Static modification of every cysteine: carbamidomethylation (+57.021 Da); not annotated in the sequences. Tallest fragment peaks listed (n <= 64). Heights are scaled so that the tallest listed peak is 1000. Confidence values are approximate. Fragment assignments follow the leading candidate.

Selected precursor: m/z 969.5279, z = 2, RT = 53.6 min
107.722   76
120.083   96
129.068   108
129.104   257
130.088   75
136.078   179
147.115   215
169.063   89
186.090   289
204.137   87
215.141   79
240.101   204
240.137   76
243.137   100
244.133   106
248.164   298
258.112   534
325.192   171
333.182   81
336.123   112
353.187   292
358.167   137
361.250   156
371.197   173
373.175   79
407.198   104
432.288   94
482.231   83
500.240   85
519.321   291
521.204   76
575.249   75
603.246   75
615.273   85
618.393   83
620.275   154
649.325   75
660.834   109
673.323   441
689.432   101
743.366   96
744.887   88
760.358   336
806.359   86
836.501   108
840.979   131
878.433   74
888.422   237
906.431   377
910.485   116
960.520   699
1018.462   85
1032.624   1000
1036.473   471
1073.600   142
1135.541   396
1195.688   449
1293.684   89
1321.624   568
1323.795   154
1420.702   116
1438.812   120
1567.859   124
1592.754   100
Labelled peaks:
imm F: 120.083
y1-H2O: 129.104
y1-NH3: 130.088
imm Y: 136.078
y1: 147.115
LT internal: 215.141
b2-H2O: 240.101
IE internal: 243.137
DK internal: 244.133
y2: 248.164
b2: 258.112
b3-H2O: 353.187
IED internal: 358.167
y3: 361.250
b3: 371.197
EDK internal: 373.175
DKY internal: 407.198
y4: 432.288
b4-H2O: 482.231
b4: 500.240
y5: 519.321
b5: 615.273
y6: 618.393
b11^2: 660.834
y7: 689.432
b6: 743.366
b13-H2O^2: 744.887
y8: 836.501
y15^2: 840.979
a7: 878.433
b7-H2O: 888.422
b7: 906.431
prec-H2O^2: 960.520
y10: 1032.624
y11: 1195.688
y12: 1323.795
y13: 1438.812
y14: 1567.859
Top candidate: EQIEDKYPVFAVSALTK
Assignment confidence: high
Error: +13.7 ppm
Intensity explained: 63%
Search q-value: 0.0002
Measured neutral mass: 1937.041 Da

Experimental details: Sample conditions: material: bacterial cells; medium: meat simulation medium; time: exponential growth phase. The peptides come from proteins digested with trypsin. Which instrument and fragmentation? Q Exactive HF-X and HCD.